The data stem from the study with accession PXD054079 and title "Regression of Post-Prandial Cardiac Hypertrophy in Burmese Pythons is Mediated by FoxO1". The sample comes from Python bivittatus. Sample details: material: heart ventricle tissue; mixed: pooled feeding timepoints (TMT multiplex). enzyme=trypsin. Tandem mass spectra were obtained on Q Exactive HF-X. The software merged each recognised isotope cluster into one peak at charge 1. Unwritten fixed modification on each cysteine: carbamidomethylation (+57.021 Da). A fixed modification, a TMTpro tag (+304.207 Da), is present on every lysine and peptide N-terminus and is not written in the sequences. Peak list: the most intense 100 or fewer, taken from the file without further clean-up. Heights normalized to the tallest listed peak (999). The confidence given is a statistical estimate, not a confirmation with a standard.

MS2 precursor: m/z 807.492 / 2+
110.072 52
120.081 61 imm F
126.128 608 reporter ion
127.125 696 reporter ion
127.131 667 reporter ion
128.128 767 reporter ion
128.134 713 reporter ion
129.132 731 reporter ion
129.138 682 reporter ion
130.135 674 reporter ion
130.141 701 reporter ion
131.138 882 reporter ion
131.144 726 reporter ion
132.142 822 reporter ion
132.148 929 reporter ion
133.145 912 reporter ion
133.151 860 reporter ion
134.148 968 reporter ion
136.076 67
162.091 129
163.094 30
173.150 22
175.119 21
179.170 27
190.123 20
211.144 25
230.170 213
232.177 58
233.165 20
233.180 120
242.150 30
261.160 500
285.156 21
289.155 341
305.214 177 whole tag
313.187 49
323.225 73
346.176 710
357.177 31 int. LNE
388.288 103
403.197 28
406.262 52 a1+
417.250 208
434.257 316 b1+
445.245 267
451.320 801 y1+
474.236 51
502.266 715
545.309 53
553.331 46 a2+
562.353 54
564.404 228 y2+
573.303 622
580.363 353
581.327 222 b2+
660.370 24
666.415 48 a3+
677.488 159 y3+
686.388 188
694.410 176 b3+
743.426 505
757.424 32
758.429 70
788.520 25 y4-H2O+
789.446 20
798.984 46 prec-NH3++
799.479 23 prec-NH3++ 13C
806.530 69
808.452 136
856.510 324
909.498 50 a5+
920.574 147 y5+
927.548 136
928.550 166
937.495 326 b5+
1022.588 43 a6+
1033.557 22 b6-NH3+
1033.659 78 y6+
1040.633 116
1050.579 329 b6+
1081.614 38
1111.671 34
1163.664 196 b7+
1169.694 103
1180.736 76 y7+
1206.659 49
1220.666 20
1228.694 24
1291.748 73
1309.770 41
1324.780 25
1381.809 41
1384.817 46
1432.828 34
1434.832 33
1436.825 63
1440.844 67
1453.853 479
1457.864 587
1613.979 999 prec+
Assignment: EFLNELLK - 99%
Modifications: only the fixed ones
Bond coverage: 6 of 7
Protein match: Ubiquitin-protein ligase E3C (UBE3C, A0A9F5J9K2)
Residues: 760-767
Species: Python bivittatus
Neutral mass: 1612.969 Da
Order not fixed by the main ion series: N4-E5